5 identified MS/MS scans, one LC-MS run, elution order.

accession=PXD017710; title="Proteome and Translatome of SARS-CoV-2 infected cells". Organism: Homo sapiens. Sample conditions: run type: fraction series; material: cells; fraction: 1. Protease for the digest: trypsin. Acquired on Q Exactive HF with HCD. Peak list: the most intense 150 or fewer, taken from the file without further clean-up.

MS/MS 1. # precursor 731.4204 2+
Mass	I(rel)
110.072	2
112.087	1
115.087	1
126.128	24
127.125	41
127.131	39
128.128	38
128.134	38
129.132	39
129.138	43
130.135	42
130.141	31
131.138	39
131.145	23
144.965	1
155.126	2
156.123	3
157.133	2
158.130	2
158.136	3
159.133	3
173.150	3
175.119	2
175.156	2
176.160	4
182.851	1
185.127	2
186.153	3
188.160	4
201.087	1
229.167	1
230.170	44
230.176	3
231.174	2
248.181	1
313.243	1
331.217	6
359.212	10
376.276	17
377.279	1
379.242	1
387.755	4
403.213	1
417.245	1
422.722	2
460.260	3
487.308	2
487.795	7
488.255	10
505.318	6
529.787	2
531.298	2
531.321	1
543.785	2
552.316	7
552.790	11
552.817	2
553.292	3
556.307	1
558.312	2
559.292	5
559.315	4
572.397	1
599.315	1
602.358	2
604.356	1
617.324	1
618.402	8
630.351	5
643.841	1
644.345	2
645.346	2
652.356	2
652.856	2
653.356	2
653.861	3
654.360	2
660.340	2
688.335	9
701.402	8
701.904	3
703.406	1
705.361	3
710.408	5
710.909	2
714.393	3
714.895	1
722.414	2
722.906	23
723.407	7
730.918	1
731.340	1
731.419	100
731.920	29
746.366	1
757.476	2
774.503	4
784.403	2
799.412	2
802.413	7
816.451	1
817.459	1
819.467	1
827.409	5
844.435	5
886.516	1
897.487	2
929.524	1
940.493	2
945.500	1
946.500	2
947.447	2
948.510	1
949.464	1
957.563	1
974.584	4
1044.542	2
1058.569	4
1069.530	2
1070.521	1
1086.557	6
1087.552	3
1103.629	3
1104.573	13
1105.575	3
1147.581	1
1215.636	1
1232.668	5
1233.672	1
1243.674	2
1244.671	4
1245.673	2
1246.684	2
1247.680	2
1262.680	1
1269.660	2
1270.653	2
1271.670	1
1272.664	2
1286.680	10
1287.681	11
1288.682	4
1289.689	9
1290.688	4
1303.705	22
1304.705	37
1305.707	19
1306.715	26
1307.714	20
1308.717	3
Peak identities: imm(R-NH3) 112.087 | reporter 126.128 | reporter 127.125 | reporter 127.131 | reporter 128.128 | reporter 128.134 | reporter 129.132 | reporter 129.138 | reporter 130.135 | reporter 130.141 | reporter 131.138 | reporter 131.145 | tag ion 230.170 | tag ion+i 231.174 | a1 331.217 | b1 359.212 | y1 376.276 | y1+i 377.279 | y4-NH3^2 379.242 | y4^2 387.755 | b5^2 422.722 | a2 460.260 | y2-H2O 487.308 | y6^2 487.795 | b2 488.255 | y2 505.318 | a3 531.298 | b7^2 543.785 | y7^2 552.316 | y7^2+i 552.817 | b3 559.292 | y3 618.402 | a4 660.340 | b4 688.335 | p-H2O^2 722.414 | p-NH3^2 722.906 | p-NH3^2+i 723.407 | p^2 731.419 | p^2+i 731.920 | y4-NH3 757.476 | y4 774.503 | b5-NH3 827.409 | b5 844.435 | y5-NH3 886.516 | b6-NH3 940.493 | y6-NH3 957.563 | y6 974.584 | a7 1058.569 | b7-NH3 1069.530 | b7 1086.557 | b7+i 1087.552 | y7 1103.629
Possible identities: {"[TMT6plex]-EEAERLEK[TMT6plex]": 0.99}
PTMs: a TMT 6/10/11-plex tag on the N-terminus and a TMT 6/10/11-plex tag on K8; Calculated mass: 1460.8241 Da; Precursor mass error: +1.5 ppm; Protein match: Radixin (RDX, P35241); Stretches of unproven order: none

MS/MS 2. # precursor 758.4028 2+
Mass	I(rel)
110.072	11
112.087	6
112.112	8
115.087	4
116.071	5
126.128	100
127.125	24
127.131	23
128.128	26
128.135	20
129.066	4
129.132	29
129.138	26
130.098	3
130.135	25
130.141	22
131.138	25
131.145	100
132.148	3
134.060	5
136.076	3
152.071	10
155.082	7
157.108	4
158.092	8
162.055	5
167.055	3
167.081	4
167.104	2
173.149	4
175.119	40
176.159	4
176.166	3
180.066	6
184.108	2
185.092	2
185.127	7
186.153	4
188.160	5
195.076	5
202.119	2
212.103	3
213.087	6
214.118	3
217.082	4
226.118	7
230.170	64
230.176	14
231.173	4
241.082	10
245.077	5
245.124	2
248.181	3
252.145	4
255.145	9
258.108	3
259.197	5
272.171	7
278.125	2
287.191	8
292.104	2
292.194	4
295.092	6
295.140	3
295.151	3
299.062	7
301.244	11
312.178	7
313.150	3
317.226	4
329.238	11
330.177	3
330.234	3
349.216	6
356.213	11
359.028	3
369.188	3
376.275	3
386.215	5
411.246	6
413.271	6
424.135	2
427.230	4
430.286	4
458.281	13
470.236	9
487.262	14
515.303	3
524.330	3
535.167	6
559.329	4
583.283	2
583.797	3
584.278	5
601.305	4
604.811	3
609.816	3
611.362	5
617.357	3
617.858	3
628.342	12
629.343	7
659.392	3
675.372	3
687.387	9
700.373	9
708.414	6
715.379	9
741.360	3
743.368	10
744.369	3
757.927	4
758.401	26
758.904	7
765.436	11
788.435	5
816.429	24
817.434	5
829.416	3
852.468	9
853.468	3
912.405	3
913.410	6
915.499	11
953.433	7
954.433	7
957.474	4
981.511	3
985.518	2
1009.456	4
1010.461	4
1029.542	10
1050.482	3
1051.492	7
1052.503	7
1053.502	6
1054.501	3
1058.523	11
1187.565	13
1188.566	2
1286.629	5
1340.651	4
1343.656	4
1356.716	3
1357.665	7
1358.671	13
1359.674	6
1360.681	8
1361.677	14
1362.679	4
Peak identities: imm(R-NH3) 112.087 | reporter 126.128 | reporter 127.125 | reporter 127.131 | reporter 128.128 | reporter 128.135 | reporter 129.132 | reporter 129.138 | reporter 130.135 | reporter 130.141 | reporter 131.138 | reporter 131.145 | reporter+i 132.148 | y1-H2O 157.108 | y1-NH3 158.092 | y1 175.119 | internal PGA 226.118 | tag ion 230.170 | tag ion+i 231.173 | y2-NH3 245.124 | a1 301.244 | internal PGAS 313.150 | b1 329.238 | a2 430.286 | b2 458.281 | y5-NH3 470.236 | y5 487.262 | b3 559.329 | y6-NH3 584.278 | y6 601.305 | a4 659.392 | b4 687.387 | y7 700.373 | p^2 758.401 | p^2+i 758.904 | a5 788.435 | b5 816.429 | b5+i 817.434 | y8 829.416 | b6 915.499 | y9 957.474 | b7 1029.542 | y10 1058.523 | y11 1187.565 | y11+i 1188.566
Possible identities: {"[TMT6plex]-VETQEVNPGASR": 0.99}
PTMs: a TMT 6/10/11-plex tag on the N-terminus; Calculated mass: 1514.7892 Da; Precursor mass error: +1.2 ppm; Protein match: Uncharacterized protein KIAA1671 (KIAA1671, Q9BY89); Stretches of unproven order: P8-S11

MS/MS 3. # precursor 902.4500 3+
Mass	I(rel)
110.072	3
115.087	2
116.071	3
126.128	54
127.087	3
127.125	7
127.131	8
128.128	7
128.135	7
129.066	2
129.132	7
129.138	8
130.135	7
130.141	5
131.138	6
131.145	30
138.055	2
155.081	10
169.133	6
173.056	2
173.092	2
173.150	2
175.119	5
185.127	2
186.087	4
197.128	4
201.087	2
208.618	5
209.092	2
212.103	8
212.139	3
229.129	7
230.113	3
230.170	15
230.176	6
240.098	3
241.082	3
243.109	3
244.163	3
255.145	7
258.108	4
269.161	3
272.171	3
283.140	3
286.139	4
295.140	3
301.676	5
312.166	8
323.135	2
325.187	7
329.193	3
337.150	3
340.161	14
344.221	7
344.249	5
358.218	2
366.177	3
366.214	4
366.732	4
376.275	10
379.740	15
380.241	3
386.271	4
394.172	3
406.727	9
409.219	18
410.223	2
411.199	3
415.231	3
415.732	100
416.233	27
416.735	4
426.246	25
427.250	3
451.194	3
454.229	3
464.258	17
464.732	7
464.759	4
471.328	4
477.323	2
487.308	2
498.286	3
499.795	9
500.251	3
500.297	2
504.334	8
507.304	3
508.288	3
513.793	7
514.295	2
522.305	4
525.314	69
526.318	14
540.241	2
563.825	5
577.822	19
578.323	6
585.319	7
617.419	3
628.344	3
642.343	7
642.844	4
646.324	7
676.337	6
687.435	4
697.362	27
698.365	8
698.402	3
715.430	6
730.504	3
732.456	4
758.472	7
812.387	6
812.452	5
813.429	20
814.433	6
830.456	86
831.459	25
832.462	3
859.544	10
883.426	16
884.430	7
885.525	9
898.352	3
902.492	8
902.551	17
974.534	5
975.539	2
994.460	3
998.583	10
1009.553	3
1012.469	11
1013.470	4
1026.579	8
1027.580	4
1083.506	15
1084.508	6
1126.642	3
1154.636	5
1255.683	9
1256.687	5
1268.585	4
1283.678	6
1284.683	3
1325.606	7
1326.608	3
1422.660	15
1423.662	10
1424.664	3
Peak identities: reporter 126.128 | internal PG-CO 127.087 | reporter 127.125 | reporter 127.131 | reporter 128.128 | reporter 128.135 | reporter 129.132 | reporter 129.138 | reporter 130.135 | reporter 130.141 | reporter 131.138 | reporter 131.145 | internal PG 155.081 | internal PV-CO 169.133 | internal DG 173.056 | internal AE-CO 173.092 | y1 175.119 | internal GQ 186.087 | internal PV 197.128 | internal AE 201.087 | internal PGG 212.103 | internal QE-CO 230.113 | tag ion 230.170 | internal QE-H2O 240.098 | internal GGQ 243.109 | y2-NH3 255.145 | internal QE 258.108 | y2 272.171 | b3^2 301.676 | y3-NH3 312.166 | internal PVQ 325.187 | y3 329.193 | internal PGGQ 340.161 | b4^2 358.218 | b1 386.271 | b5-H2O^2 406.727 | y4-NH3 409.219 | y4-NH3+i 410.223 | internal PGGQA 411.199 | b5^2 415.732 | b5^2+i 416.233 | b5^2+2i 416.735 | y4 426.246 | y4+i 427.250 | internal PVQE 454.229 | b6^2 464.258 | b6^2+i 464.759 | b2-NH3 498.286 | y5-NH3 508.288 | b7^2 513.793 | b7^2+i 514.295 | y5 525.314 | y5+i 526.318 | internal PGGQAE 540.241 | b8^2 577.822 | b8^2+i 578.323 | b3-NH3 585.319 | b9^2 642.343 | b9^2+i 642.844 | a4 687.435 | y7 697.362 | y7+i 698.365 | b4-NH3 698.402 | b4 715.430 | y8 812.387 | b5-H2O 812.452 | b5-NH3 813.429 | b5-NH3+i 814.433 | b5 830.456 | b5+i 831.459 | b5+2i 832.462 | y9 883.426 | y9+i 884.430 | y10-H2O 994.460 | a7 998.583 | b7-NH3 1009.553 | y10 1012.469 | y10+i 1013.470 | b7 1026.579 | b7+i 1027.580 | y11 1083.506 | y11+i 1084.508 | a8 1126.642 | b8 1154.636 | a9 1255.683 | a9+i 1256.687 | y13 1268.585 | b9 1283.678 | b9+i 1284.683 | y14 1325.606 | y14+i 1326.608 | y15 1422.660 | y15+i 1423.662 | y15+2i 1424.664
Possible identities: {"[TMT6plex]-RESLDPVQEPGGQAEADGDVPGPR": 0.99}
PTMs: a TMT 6/10/11-plex tag on the N-terminus; Calculated mass: 2704.3255 Da; Precursor mass error: +1.0 ppm; Protein match: Cell growth regulator with EF hand domain protein 1 (CGREF1, Q99674); Stretches of unproven order: E2-S3, G12-Q13, G18-D19

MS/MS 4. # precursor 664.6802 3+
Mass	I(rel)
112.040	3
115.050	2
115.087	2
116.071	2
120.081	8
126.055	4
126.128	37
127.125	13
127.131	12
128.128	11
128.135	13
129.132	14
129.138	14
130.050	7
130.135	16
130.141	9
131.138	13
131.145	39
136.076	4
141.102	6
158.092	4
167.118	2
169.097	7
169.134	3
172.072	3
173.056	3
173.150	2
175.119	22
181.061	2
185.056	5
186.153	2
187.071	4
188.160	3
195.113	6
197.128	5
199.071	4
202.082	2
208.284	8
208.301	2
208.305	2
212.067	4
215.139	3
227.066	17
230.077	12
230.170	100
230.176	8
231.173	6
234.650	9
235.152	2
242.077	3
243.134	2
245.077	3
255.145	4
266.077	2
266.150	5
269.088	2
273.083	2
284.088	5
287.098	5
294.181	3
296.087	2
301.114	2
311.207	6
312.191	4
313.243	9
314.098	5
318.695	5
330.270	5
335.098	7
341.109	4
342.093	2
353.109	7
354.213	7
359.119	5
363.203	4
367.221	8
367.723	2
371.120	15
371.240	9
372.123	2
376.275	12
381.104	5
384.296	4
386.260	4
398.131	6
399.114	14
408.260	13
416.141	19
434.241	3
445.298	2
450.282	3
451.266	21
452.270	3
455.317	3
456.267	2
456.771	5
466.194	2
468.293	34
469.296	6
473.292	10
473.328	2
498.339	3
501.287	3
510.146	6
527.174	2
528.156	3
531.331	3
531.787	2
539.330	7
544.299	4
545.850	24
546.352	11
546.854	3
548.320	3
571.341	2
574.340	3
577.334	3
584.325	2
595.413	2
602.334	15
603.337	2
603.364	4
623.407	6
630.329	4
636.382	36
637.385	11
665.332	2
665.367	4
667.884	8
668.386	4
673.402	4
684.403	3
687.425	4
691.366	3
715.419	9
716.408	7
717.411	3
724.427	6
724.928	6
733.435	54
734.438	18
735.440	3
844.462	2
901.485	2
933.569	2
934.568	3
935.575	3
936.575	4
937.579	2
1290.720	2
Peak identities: reporter 126.128 | reporter 127.125 | reporter 127.131 | reporter 128.128 | reporter 128.135 | reporter 129.132 | reporter 129.138 | reporter 130.135 | reporter 130.141 | reporter 131.138 | reporter 131.145 | internal PA-CO 141.102 | y1-NH3 158.092 | internal PP-CO 167.118 | internal PA 169.097 | internal PV-CO 169.134 | internal NG 172.072 | y1 175.119 | internal GE 187.071 | internal PP 195.113 | internal PV 197.128 | internal DN-CO 202.082 | internal EL-CO 215.139 | b2-H2O 227.066 | internal DN 230.077 | tag ion 230.170 | tag ion+i 231.173 | y4^2 234.650 | y4^2+i 235.152 | internal EL 243.134 | b2 245.077 | internal PPA 266.150 | internal DNG 287.098 | internal PPV 294.181 | internal NGE 301.114 | y6^2 318.695 | b3-H2O 341.109 | b3-NH3 342.093 | y3-NH3 354.213 | b3 359.119 | internal PPAP 363.203 | y7^2 367.221 | y7^2+i 367.723 | y3 371.240 | b4-H2O 398.131 | b4-NH3 399.114 | b4 416.141 | internal DK[TMT6plex]-CO 445.298 | y4-H2O 450.282 | y4-NH3 451.266 | y4-NH3+i 452.270 | internal K[TMT6plex]P 455.317 | y4 468.293 | y4+i 469.296 | internal DK[TMT6plex] 473.292 | b5-H2O 527.174 | b5-NH3 528.156 | y5 539.330 | y8^2 545.850 | y8^2+i 546.352 | y8^2+2i 546.854 | internal EDK[TMT6plex]-H2O 584.325 | internal EDK[TMT6plex] 602.334 | internal EDK[TMT6plex]+i 603.337 | y9^2 603.364 | internal K[TMT6plex]PPA 623.407 | y6 636.382 | y6+i 637.385 | y10^2 667.884 | y10^2+i 668.386 | y11-H2O^2 715.419 | y7-NH3 716.408 | y7-NH3+i 717.411 | y11^2 724.427 | y11^2+i 724.928 | y7 733.435 | y7+i 734.438 | y7+2i 735.440
Possible identities: {"[Acetyl]-SDNGELEDK[TMT6plex]PPAPPVR": 0.99}
PTMs: acetylation on the N-terminus and a TMT 6/10/11-plex tag on K9; Calculated mass: 1991.0163 Da; Precursor mass error: +1.3 ppm; Protein match: Serine/threonine-protein kinase PAK 2 (PAK2, Q13177); Stretches of unproven order: S1-D2, P14-V15

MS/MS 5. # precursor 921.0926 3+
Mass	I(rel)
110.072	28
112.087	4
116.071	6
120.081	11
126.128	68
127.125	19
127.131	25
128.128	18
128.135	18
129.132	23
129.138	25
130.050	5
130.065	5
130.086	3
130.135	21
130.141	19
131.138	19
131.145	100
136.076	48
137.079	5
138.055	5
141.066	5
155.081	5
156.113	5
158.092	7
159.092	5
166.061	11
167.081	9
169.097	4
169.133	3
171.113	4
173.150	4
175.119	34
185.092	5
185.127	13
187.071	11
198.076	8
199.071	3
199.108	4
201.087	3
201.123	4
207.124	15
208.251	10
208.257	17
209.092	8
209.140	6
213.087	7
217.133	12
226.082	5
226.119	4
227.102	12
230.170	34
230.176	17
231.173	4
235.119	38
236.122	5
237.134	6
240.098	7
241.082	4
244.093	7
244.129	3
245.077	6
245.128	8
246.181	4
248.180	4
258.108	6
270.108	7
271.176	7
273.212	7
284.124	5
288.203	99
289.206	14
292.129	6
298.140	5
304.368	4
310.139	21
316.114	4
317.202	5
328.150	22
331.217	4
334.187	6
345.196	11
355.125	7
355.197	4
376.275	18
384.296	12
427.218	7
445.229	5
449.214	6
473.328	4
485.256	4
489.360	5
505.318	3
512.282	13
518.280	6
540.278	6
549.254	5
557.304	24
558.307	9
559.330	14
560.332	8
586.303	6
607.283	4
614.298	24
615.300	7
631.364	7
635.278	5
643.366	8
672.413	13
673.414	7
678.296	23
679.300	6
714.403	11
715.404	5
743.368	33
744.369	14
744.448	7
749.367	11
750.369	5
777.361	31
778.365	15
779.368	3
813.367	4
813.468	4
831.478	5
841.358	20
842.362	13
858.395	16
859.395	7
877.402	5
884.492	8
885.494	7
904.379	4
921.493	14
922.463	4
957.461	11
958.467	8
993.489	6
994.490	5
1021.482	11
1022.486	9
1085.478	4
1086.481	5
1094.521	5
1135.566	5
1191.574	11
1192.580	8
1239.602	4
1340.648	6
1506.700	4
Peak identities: imm(H) 110.072 | imm(R-NH3) 112.087 | imm(F) 120.081 | reporter 126.128 | reporter 127.125 | reporter 127.131 | reporter 128.128 | reporter 128.135 | reporter 129.132 | reporter 129.138 | reporter 130.135 | reporter 130.141 | reporter 131.138 | reporter 131.145 | imm(Y) 136.076 | imm(Y)+i 137.079 | y1-NH3 158.092 | y1 175.119 | internal GEG-H2O 226.082 | tag ion 230.170 | tag ion+i 231.173 | internal GEG 244.093 | internal PGD 270.108 | y2-NH3 271.176 | internal GEP 284.124 | y2 288.203 | y2+i 289.206 | internal EGE 316.114 | a1 317.202 | internal PHV 334.187 | b1 345.196 | internal PHVD 449.214 | b3-CH4SO 485.256 | y5-NH3 540.278 | b3 549.254 | y5 557.304 | y5+i 558.307 | b4-CH4SO 614.298 | b4-CH4SO+i 615.300 | internal PHVDGE 635.278 | b4 678.296 | b4+i 679.300 | y7 743.368 | y7+i 744.369 | b5-CH4SO 777.361 | b5-CH4SO+i 778.365 | b5-CH4SO+2i 779.368 | a5 813.367 | b5 841.358 | b5+i 842.362 | y8 858.395 | y8+i 859.395 | y9 957.461 | y9+i 958.467 | b7-CH4SO 1021.482 | b7-CH4SO+i 1022.486 | b7 1085.478 | b7+i 1086.481 | y10 1094.521 | y11 1191.574 | y11+i 1192.580 | b12-CH4SO 1506.700
Possible identities: {"[TMT6plex]-DGM[Oxidation]EYPFIGEGEPHVDGEPGDLR": 0.99}
PTMs: a TMT 6/10/11-plex tag on the N-terminus and oxidation on M3; Calculated mass: 2760.2540 Da; Precursor mass error: +0.7 ppm; Protein match: DnaJ homolog subfamily B member 11 (DNAJB11, Q9UBS4); Stretches of unproven order: G2-M3, P6-F7, I8-E12, G17-E18, P19-D21